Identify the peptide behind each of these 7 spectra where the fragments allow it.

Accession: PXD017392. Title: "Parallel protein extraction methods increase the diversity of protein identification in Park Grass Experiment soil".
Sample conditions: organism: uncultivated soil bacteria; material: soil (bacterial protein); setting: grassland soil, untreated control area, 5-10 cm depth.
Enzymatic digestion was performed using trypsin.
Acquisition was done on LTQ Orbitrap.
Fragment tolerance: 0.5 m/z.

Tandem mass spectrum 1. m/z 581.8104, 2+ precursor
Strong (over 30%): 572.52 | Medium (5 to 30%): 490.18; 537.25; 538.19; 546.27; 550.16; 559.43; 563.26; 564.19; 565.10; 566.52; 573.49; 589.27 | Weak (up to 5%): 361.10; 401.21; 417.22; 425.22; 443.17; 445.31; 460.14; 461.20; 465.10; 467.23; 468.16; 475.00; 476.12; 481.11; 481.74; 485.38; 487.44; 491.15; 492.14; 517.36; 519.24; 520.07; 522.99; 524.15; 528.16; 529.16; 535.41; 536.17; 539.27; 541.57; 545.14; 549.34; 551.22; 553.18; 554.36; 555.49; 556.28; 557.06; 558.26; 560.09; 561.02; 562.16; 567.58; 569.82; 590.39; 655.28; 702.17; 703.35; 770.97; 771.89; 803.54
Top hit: QTETLVESVR selected as M+1 (prob. 99%)
Modifications: none | Matched intensity: 35% | Cleavages seen: 3 of 9
Peak labels:
* 361.10 = y3
* 443.17 = b4-NH3
* 490.18 = y4
* 491.15 = y4 isotope
* 572.52 = parent-H2O++
* 589.27 = y5
* 590.39 = y5 isotope
* 655.28 = b6-NH3

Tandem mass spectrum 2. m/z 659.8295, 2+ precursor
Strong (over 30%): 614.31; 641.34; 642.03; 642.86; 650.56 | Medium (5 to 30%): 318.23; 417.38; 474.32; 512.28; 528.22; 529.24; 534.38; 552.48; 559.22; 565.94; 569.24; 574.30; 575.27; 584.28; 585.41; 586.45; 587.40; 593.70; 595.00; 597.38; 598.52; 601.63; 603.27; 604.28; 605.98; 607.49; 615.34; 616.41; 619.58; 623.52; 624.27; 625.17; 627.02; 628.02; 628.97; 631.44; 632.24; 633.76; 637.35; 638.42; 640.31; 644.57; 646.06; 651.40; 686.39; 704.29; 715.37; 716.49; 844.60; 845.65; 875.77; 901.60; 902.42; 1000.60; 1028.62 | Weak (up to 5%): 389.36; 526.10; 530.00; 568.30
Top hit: GLM[Oxidation]VGETPNIDR selected as M+1 (prob. 99%)
Modifications: oxidation on M3 | Matched intensity: 33% | Cleavages seen: 6 of 11
Peak labels:
* 318.23 = b3
* 474.32 = b5
* 574.30 = y10++
* 597.38 = y5-NH3
* 603.27 = b6
* 604.28 = b6 isotope
* 614.31 = y5
* 650.56 = parent-H2O++
* 686.39 = b7-H2O
* 704.29 = b7
* 715.37 = y6
* 716.49 = y6 isotope
* 1000.60 = y9
* 1028.62 = b10

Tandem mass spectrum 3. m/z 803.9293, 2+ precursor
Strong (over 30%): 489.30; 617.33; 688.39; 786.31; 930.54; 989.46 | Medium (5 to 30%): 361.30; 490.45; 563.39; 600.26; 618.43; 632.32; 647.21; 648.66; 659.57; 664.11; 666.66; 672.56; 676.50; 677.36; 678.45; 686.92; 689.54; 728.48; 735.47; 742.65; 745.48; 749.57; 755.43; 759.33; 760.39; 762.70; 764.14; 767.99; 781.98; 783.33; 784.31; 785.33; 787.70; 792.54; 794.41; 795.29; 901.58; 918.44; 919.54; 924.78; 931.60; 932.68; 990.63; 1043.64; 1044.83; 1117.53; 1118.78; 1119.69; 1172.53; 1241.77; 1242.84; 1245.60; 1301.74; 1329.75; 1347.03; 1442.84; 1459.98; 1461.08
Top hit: AYAEQLELAQQTLK selected as M+1 (prob. 99%)
Modifications: none | Matched intensity: 45% | Cleavages seen: 7 of 13
Peak labels:
* 361.30 = y3
* 489.30 = y4
* 490.45 = y4 isotope
* 600.26 = y5-NH3
* 617.33 = y5
* 618.43 = y5 isotope
* 688.39 = y6
* 689.54 = y6 isotope
* 767.99 = y13++
* 794.41 = parent-H2O++
* 918.44 = b8
* 919.54 = b8 isotope
* 930.54 = y8
* 989.46 = b9
* 990.63 = b9 isotope
* 1043.64 = y9
* 1044.83 = y9 isotope
* 1117.53 = b10
* 1245.60 = b11

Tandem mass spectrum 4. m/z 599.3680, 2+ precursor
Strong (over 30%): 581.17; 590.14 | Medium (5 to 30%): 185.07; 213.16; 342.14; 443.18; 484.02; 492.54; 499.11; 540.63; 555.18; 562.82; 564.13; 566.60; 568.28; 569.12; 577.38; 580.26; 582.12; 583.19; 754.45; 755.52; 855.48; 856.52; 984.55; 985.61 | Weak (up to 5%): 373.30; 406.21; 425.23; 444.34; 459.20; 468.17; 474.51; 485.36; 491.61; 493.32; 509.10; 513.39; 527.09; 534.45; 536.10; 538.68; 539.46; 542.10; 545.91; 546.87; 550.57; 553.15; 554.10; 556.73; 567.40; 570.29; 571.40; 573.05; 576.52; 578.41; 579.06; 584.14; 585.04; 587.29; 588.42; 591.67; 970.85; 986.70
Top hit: VIETPVVAAVAK selected as M+1 (prob. 45%)
Peak labels:
* 185.07 = a2
* 213.16 = b2
* 342.14 = b3
* 425.23 = b4-H2O
* 443.18 = b4
* 444.34 = b4 isotope
* 459.20 = y5
* 484.02 = y10-H2O++
* 590.14 = parent-H2O++
* 754.45 = y8
* 755.52 = y8 isotope
* 855.48 = y9
* 984.55 = y10
* 985.61 = y10 isotope

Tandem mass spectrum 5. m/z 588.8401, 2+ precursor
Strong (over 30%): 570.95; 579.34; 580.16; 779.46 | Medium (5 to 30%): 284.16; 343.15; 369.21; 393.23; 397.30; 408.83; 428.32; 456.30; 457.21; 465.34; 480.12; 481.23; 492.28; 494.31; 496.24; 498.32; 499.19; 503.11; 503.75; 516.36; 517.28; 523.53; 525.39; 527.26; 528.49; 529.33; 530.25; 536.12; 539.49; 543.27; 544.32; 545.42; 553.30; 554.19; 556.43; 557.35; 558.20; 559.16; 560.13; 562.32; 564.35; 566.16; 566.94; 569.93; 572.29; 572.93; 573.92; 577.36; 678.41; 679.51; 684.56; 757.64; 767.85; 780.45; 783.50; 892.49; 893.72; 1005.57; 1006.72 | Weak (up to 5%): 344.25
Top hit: VAIITDAVM[Oxidation]VK selected as M+1 (prob. 99%)
Modifications: oxidation on M9 | Matched intensity: 35% | Cleavages seen: 6 of 10
Peak labels:
* 284.16 = b3
* 369.21 = a4
* 393.23 = y3
* 397.30 = b4
* 492.28 = y4
* 494.31 = y9-H2O++
* 498.32 = b5
* 503.75 = y9++
* 579.34 = parent-H2O++
* 678.41 = y6
* 679.51 = y6 isotope
* 779.46 = y7
* 780.45 = y7 isotope
* 783.50 = b8
* 892.49 = y8
* 1005.57 = y9
* 1006.72 = y9 isotope

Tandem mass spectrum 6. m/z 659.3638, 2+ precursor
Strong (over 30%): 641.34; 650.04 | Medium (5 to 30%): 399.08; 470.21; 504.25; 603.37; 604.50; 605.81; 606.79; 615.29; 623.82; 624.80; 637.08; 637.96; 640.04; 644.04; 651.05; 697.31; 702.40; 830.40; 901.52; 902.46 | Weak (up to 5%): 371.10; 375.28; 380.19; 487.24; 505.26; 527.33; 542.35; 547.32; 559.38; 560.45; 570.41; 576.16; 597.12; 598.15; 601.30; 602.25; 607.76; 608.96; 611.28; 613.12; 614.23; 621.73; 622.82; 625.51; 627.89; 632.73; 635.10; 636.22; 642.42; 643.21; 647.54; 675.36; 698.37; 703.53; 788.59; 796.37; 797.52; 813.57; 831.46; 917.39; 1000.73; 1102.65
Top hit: QSTVAQVVESLR selected as M+1 (prob. 99%)
Modifications: none | Matched intensity: 50% | Cleavages seen: 6 of 11
Peak labels:
* 375.28 = y3
* 399.08 = b4-NH3
* 470.21 = b5-NH3
* 504.25 = y4
* 505.26 = y4 isotope
* 603.37 = y5
* 604.50 = y5 isotope
* 615.29 = b6
* 650.04 = parent-H2O++
* 697.31 = b7-NH3
* 698.37 = b7-NH3 isotope
* 702.40 = y6
* 703.53 = y6 isotope
* 796.37 = b8-NH3
* 797.52 = b8-NH3 isotope
* 830.40 = y7
* 831.46 = y7 isotope
* 901.52 = y8
* 902.46 = y8 isotope

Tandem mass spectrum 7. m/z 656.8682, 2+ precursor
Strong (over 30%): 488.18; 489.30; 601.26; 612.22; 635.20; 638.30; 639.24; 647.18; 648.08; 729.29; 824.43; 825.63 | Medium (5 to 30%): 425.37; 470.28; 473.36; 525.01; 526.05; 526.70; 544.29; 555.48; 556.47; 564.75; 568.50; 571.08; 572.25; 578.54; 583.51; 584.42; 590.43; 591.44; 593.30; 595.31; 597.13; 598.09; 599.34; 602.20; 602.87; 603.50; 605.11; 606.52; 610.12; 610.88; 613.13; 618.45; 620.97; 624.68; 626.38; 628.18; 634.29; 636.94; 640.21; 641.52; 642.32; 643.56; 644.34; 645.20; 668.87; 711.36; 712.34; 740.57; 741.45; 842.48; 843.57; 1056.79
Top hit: GVVDVLQIPTDR selected as M+1 (prob. 99%)
Modifications: none | Matched intensity: 34% | Cleavages seen: 4 of 11
Peak labels:
* 470.28 = b5
* 488.18 = y4
* 489.30 = y4 isotope
* 601.26 = y5
* 602.20 = y5 isotope
* 647.18 = parent-H2O++
* 711.36 = b7
* 729.29 = y6
* 824.43 = b8
* 825.63 = b8 isotope
* 842.48 = y7
* 843.57 = y7 isotope